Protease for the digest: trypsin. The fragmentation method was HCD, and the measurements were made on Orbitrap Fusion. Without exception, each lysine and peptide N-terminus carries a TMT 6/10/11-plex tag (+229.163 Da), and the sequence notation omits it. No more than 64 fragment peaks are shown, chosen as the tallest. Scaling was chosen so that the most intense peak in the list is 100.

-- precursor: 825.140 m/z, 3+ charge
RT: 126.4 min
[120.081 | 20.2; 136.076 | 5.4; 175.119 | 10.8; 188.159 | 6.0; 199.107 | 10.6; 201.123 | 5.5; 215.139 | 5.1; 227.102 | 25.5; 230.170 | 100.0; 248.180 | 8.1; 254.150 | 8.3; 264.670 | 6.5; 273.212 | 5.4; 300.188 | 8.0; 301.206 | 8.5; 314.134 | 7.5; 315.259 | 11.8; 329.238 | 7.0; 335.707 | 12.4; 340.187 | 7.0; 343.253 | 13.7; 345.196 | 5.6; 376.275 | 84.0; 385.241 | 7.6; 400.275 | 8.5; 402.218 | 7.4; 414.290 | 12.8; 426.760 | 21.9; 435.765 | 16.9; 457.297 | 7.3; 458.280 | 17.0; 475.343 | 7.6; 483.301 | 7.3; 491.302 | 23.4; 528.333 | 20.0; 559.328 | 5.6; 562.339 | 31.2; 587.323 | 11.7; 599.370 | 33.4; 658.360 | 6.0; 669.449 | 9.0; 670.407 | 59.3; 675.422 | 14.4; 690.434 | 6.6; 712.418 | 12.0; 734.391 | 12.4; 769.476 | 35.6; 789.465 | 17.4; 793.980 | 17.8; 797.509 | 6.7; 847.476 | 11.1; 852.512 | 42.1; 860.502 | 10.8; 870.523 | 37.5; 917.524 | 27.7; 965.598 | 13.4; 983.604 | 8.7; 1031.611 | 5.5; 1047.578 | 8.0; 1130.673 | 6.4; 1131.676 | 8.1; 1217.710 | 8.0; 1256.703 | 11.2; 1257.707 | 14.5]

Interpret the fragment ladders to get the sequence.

Precursor record: m/z 825.140 | charge 3+ | neutral mass 2472.398 Da.

y series (read from the C-terminus; start 19.018, water plus a proton):
y1 376.275: +357.257 = K(+229.16)
y2 491.302: +115.027 = D
y3 562.339: +71.037 = A
y4 675.422: +113.083 = L/I
y5 789.465: +114.043 = N
y6 860.502: +71.037 = A
y7 917.524: +57.022 = G
y? 1256.703: +339.179 = residues not identified by this step
Taking the last y ion from MH+ leaves 1216.70 = residues not identified by this step

The b series is read from the N-terminus and starts from a proton (1.007):
b1 301.206: +300.199 = A with the terminal +229.16
b2 400.275: +99.069 = V
b3 528.333: +128.058 = Q
b4 599.370: +71.037 = A
b5 670.407: +71.037 = A
b6 769.476: +99.069 = V
b7 870.523: +101.047 = T
b8 983.604: +113.081 = L/I
b9 1130.673: +147.069 = F
b10 1217.710: +87.037 = S

From these steps alone: AVQAAVTLFS<gap 339.179>GANLADK. Read L as L or I.

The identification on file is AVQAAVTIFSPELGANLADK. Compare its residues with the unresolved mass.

PEL weighs 339.179, for the gap of 339.179.
Its calculated mass is 2472.399 Da, and the precursor gives 2472.398.

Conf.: very high
Interpreted peaks: imm(F) 120.081; int. PE-CO 199.107; int. VT 201.123; int. TI 215.139; int. PE 227.102; whole tag 230.170; a1 273.212; b1 301.206; int. SPE 314.134; int. PEL 340.187; y1 376.275; int. AVTI 385.241; b2 400.275; y2 491.302; b3 528.333; y3 562.339; b4 599.370; b5 670.407; y4 675.422; b6 769.476; y5 789.465; b7-H2O 852.512; y6 860.502; b7 870.523; y7 917.524; b8-H2O 965.598; b8 983.604; b9 1130.673; b9+i 1131.676; b10 1217.710; y10 1256.703; y10+i 1257.707